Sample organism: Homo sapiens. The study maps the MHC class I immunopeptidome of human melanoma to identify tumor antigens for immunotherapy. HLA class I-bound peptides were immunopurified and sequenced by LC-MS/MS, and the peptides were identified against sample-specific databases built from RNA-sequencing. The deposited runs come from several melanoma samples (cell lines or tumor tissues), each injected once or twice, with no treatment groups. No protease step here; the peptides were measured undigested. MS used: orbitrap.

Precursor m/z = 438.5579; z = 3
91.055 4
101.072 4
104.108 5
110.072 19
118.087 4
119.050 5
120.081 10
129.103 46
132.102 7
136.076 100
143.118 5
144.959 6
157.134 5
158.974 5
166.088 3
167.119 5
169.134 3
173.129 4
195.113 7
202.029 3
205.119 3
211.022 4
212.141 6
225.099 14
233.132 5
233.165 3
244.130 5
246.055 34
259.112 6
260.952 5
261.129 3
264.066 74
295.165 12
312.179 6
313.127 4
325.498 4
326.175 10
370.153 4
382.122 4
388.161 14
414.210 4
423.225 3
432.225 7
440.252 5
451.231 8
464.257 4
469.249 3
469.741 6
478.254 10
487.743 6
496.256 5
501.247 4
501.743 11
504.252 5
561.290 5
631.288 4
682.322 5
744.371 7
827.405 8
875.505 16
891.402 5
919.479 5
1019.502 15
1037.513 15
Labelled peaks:
y1: 132.102
y2: 295.165
y3: 432.225
y5: 682.322
b3++: 195.113
b4: 504.252
b8: 1019.502
y4-H2O: 501.247
b2-CH4SO: 212.141
b2-NH3: 259.112
b4-CH4SO: 440.252
b8-NH3++: 501.743
YSH-H2O internal: 370.153
YSH internal: 388.161
immonium H: 110.072
immonium Y: 136.076
Candidate peptides: {"KM[+15.9949]LDKYSHYL": "high, 99%"}
Calculated mass: 1312.6486 Da
Mass error: +2.5 ppm
Backbone bonds with an ion: 6 of 9
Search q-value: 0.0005
Neutral mass: 1312.652 Da
Order not shown by the fragments: K1-L3, Y6-S7